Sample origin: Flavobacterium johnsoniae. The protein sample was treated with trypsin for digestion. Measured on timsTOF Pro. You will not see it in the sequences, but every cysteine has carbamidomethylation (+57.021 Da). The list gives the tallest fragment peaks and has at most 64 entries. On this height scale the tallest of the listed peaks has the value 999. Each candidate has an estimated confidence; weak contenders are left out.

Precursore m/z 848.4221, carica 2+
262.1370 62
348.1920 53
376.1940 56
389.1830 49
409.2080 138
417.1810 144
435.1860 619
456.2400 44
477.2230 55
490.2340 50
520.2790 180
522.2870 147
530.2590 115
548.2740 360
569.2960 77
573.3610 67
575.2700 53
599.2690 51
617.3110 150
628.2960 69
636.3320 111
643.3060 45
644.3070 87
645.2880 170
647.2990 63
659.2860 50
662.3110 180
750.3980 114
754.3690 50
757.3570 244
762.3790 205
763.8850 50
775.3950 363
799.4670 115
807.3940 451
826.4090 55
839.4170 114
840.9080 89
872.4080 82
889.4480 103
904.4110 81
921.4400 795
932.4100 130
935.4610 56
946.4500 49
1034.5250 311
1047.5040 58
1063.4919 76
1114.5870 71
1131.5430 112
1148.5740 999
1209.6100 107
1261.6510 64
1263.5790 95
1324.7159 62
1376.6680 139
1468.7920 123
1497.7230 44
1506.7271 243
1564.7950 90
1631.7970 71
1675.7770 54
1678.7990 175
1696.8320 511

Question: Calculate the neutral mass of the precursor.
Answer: 1694.830 Da, from (m/z − 1.00728) × 2.

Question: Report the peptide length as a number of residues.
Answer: The peptide is 15 residues long.

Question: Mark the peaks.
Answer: 262.14 y2 | 409.21 y3 | 522.29 y4 | 636.33 y5 | 807.39 y7 | 921.44 y8 | 1034.53 y9 | 1148.57 y10 | 1261.65 y11 | 1376.67 y12 | 762.38 y13^2+ | 435.19 b4 | 548.27 b5 | 662.31 b6 | 775.40 b7 | 889.45 b8 | 946.45 b9 | 904.41 y8-17 | 1131.54 y10-17 | 1506.73 y13-17 | 417.18 b4-18 | 530.26 b5-18 | 644.31 b6-18 | 645.29 b6-17 | 872.41 b8-17 | 520.28 a5 | 839.42 parent-18^2+

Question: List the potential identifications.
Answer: TAFDINLNGNNLFDK
How sure: high, 99%

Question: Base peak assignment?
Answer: Ion y10 is the peak at m/z 1148.5740: the last 10 residues (NLNGNNLFDK), charge 1+.

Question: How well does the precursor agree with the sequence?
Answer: A theoretical m/z of 848.4205 puts the error at +1.9 ppm.

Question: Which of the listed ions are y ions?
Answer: y2, y3, y4, y5, y7, y8, y9, y10, y11, y12 and y13.